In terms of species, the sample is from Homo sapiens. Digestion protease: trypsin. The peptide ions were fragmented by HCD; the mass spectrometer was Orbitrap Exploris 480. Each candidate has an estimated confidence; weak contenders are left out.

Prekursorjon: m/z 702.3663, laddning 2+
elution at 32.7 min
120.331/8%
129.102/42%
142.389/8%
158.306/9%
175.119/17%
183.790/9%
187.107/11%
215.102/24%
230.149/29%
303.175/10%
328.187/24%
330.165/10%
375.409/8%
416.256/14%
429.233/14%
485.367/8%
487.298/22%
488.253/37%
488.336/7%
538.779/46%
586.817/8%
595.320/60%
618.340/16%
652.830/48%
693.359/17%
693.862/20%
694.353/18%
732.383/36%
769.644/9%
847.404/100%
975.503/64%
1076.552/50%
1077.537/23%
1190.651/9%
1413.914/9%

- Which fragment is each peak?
  y(1) +R (175.119), y(2) +Q (303.175), y(3) +L (416.256), y(4) +A (487.298), y(5) +M (618.340), y(6) +N (732.383), y(7) +D (847.404), y(8) +K (975.503), y(8)++ (488.253), y(9) +T (1076.552), y(9)++ (538.779), y(10)++ +L (595.320), y(11)++ +D (652.830), b(2) +VD (215.102), b(3) +L (328.187), b(4) +T (429.233), y(10)-NH3++ (586.817), a(2) (187.107), p-H2O++ (693.359), p-NH3++ (693.862), internal TK (230.149), internal DLT (330.165)

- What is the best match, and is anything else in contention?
  - VDLTKDNMALQR: almost certain, 99%